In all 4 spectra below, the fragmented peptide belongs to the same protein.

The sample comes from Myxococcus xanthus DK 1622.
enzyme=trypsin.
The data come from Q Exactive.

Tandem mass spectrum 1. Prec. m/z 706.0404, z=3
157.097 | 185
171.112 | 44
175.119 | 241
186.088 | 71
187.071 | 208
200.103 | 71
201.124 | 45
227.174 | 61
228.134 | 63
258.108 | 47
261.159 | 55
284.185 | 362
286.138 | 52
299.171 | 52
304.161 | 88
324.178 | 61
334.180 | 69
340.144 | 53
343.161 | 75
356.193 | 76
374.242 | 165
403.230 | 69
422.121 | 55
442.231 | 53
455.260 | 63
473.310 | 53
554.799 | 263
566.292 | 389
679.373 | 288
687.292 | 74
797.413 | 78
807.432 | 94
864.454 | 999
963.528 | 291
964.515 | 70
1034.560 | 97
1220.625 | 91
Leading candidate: GVAQVNEVVGEAVGQLYVER
Confidence: high, 99%
Other candidates: none found
Peak identities: 157.097 is b2 | 171.112 is int(VA) | 175.119 is y1 | 186.088 is int(GQ) | 187.071 is int(GE) | 200.103 is int(AQ) | 228.134 is b3 | 258.108 is int(GEA) | 286.138 is int(VGE) | 299.171 is int(VAQ) | 304.161 is y2 | 343.161 is int(VNE) | 356.193 is b4 | 403.230 is y3 | 442.231 is int(VNEV) | 455.260 is b5 | 566.292 is y4 | 679.373 is y5 | 797.413 is b8 | 807.432 is y6 | 864.454 is y7 | 963.528 is y8 | 1034.560 is y9 | 1220.625 is y11

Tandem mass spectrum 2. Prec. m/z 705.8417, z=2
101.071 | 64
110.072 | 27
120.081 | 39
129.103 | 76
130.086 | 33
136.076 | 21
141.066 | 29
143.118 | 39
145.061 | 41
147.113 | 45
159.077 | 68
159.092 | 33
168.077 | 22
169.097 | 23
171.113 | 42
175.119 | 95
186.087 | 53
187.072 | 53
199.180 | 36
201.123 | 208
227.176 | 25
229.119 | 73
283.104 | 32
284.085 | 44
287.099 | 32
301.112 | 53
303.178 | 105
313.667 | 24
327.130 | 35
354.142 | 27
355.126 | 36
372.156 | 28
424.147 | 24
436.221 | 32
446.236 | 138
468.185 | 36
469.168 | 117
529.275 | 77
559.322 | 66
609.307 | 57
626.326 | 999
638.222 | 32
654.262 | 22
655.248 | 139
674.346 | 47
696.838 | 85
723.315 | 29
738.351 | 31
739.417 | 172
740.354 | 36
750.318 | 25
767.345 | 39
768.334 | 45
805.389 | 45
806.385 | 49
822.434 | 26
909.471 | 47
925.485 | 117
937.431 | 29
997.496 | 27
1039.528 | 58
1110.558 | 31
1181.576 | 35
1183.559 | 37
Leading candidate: QGDANWLPPEQR
Confidence: high, 99%
Other candidates: none found
Peak identities: 101.071 is a1 | 159.077 is int(DA-CO) | 159.092 is Imm-W | 168.077 is b2-H2O | 175.119 is y1 | 186.087 is b2 | 187.072 is int(DA) | 283.104 is b3-H2O | 284.085 is b3-NH3 | 301.112 is b3 | 303.178 is y2 | 354.142 is b4-H2O | 355.126 is b4-NH3 | 372.156 is b4 | 468.185 is b5-H2O | 469.168 is b5-NH3 | 529.275 is y4 | 609.307 is y5-NH3 | 626.326 is y5 | 654.262 is b6-H2O | 655.248 is b6-NH3 | 696.838 is precursor-H2O++ | 739.417 is y6 | 767.345 is b7-H2O | 768.334 is b7-NH3 | 925.485 is y7 | 1039.528 is y8 | 1110.558 is y9
Apparently also in the isolation window: DISGQSTSVVSAMK, 2+, precursor 705.35. Ions: 147.113 is y1 | 229.119 is b2 | 436.221 is y4 | 822.434 is y8 | 909.471 is y9 | 1181.576 is y12

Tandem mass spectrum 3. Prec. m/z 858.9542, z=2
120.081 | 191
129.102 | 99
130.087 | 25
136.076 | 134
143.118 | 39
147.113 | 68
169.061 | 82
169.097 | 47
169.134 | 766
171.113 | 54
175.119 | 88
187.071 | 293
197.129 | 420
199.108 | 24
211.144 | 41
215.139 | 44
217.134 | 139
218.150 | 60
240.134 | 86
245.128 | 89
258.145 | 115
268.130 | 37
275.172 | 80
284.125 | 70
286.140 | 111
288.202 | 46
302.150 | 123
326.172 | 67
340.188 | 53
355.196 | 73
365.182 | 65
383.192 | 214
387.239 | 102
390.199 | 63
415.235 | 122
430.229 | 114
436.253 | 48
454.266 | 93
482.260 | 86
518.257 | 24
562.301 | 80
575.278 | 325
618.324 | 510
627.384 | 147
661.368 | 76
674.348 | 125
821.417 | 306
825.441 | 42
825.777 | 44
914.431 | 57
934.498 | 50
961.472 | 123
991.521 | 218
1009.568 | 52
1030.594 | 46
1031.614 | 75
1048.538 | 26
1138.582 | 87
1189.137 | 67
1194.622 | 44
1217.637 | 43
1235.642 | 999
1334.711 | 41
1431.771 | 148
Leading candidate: EGVPVPFGIFVGQDQK
Confidence: high, 99%
Other candidates: none found
Peak identities: 120.081 is Imm-F | 129.102 is y1-H2O | 130.087 is y1-NH3 | 143.118 is int(GI-CO) | 147.113 is y1 | 169.061 is b2-H2O | 169.134 is int(VP-CO) | 171.113 is int(GI) | 187.071 is b2 | 197.129 is int(VP) | 217.134 is int(PF-CO) | 245.128 is int(PF) | 258.145 is a3 | 268.130 is b3-H2O | 275.172 is y2 | 286.140 is b3 | 302.150 is int(PFG) | 355.196 is a4 | 365.182 is b4-H2O | 383.192 is b4 | 390.199 is y3 | 415.235 is int(PFGI) | 454.266 is a5 | 482.260 is b5 | 518.257 is y4 | 562.301 is int(PFGIF) | 575.278 is y5 | 618.324 is y11++ | 661.368 is int(PFGIFV) | 674.348 is y6 | 821.417 is y7 | 934.498 is y8 | 991.521 is y9 | 1138.582 is y10 | 1217.637 is y11-H2O | 1235.642 is y11 | 1334.711 is y12 | 1431.771 is y13

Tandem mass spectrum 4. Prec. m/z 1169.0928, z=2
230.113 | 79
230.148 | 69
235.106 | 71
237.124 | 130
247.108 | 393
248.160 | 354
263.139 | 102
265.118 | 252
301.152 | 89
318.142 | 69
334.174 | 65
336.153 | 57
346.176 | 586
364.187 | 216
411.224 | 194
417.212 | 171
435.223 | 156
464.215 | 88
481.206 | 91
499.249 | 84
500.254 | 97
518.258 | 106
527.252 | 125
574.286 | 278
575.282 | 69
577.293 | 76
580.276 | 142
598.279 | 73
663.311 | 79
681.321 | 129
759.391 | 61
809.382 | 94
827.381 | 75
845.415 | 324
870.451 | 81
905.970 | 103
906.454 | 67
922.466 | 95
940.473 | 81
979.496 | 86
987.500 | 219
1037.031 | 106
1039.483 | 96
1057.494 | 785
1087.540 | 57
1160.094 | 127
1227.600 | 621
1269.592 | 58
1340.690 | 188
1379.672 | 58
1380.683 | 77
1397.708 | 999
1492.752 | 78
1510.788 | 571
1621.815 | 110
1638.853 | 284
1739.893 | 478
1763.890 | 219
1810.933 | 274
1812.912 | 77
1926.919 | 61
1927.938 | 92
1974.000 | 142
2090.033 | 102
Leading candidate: YTVYATQLGLGLPDRDYYTK
Confidence: high, 99%
Other candidates: none found
Peak identities: 230.113 is int(TQ) | 230.148 is y2-H2O | 235.106 is int(YA) | 237.124 is a2 | 247.108 is b2-H2O | 248.160 is y2 | 263.139 is int(VY) | 265.118 is b2 | 301.152 is int(ATQ) | 318.142 is int(YAT-H2O) | 334.174 is int(VYA) | 336.153 is int(YAT) | 346.176 is b3-H2O | 364.187 is b3 | 411.224 is y3 | 435.223 is int(TVYA) | 464.215 is int(YATQ) | 527.252 is b4 | 574.286 is y4 | 580.276 is b5-H2O | 598.279 is b5 | 681.321 is b6-H2O | 809.382 is b7-H2O | 845.415 is y6 | 870.451 is y15++ | 905.970 is y16++ | 922.466 is b8-H2O | 940.473 is b8 | 979.496 is b9-H2O | 987.500 is y17++ | 1037.031 is y18++ | 1039.483 is y8-H2O | 1057.494 is y8 | 1160.094 is precursor-H2O++ | 1227.600 is y10 | 1340.690 is y11 | 1380.683 is y12-NH3 | 1397.708 is y12 | 1492.752 is b14 | 1510.788 is y13 | 1621.815 is y14-NH3 | 1638.853 is y14 | 1739.893 is y15 | 1763.890 is b16 | 1810.933 is y16 | 1974.000 is y17 | 2090.033 is b18

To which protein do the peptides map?
Peptidase, M13 (Neprilysin) family (MXAN_3160, Q1D7L0).

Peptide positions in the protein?
EGVPVPFGIFVGQDQK (177-192), YTVYATQLGLGLPDRDYYTK (197-216), GVAQVNEVVGEAVGQLYVER (375-394), QGDANWLPPEQR (688-699).

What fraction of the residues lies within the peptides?
The covered part amounts to 68 of 703 residues (10%).